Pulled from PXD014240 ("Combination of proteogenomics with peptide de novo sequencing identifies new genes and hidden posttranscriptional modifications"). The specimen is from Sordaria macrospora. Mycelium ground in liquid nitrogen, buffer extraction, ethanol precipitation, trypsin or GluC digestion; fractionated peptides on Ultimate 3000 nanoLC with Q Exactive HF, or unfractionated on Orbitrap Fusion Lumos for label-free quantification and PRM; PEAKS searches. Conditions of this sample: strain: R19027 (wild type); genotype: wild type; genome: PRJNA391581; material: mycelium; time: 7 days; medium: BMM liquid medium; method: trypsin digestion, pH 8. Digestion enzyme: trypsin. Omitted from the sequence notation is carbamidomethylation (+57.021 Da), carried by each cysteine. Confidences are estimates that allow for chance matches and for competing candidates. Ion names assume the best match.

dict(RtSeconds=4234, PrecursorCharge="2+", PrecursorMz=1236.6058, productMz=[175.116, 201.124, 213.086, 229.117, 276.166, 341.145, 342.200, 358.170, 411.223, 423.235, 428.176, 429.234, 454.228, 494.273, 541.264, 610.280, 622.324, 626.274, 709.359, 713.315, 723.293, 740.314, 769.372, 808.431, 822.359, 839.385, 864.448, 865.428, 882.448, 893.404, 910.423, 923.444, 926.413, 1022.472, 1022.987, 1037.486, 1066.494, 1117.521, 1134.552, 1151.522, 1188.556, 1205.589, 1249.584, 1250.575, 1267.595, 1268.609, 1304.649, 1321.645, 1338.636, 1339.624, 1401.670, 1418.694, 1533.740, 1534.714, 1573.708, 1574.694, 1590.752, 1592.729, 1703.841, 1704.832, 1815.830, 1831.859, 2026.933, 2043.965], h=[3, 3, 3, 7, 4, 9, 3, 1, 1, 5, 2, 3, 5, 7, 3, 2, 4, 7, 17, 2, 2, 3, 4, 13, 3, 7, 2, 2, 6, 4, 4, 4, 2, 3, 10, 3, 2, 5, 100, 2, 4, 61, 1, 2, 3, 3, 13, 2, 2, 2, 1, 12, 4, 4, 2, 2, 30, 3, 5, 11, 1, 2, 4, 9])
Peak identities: 175.12 y1 | 276.17 y2 | 423.24 y3 | 494.27 y4 | 622.32 y5 | 709.36 y6 | 808.43 y7 | 923.44 y8 | 1037.49 y9 | 1134.55 y10 | 1205.59 y11 | 1304.65 y12 | 1418.69 y13 | 1533.74 y14 | 1590.75 y15 | 1703.84 y16 | 1831.86 y17 | 2043.97 y19 | 1022.47 y19++ | 229.12 b2 | 342.20 b3 | 429.23 b4 | 769.37 b7 | 882.45 b8 | 1267.60 b12 | 1338.64 b13 | 1117.52 y10-NH3 | 1188.56 y11-NH3 | 1401.67 y13-NH3 | 1573.71 y15-NH3 | 2026.93 y19-NH3 | 411.22 b4-H2O | 864.45 b8-H2O | 865.43 b8-NH3 | 1151.52 b11-NH3 | 1249.58 b12-H2O | 1250.58 b12-NH3 | 1321.65 b13-NH3 | 201.12 a2 | 213.09 int. PD | 341.15 int. PDQ | 428.18 int. SPDQ | 454.23 int. PDQL | 626.27 int. PDQLGD | 1268.61 b12 iso1
Candidates:
1. VELSPDQLGDNVAPNDVSQAFTR (confidence 99%)
Modified residues: none; Monoisotopic mass: 2471.1928 Da; Mass error: +1.7 ppm; Explained intensity: 85%; Bond coverage: 20 of 22; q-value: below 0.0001; From protein: Ribitol kinase (SMACR_02408, A0A8S8ZFG8); Organism: Sordaria macrospora; Measured neutral mass: 2471.197 Da; Order not fixed by the main ion series: V1-E2, P5-D6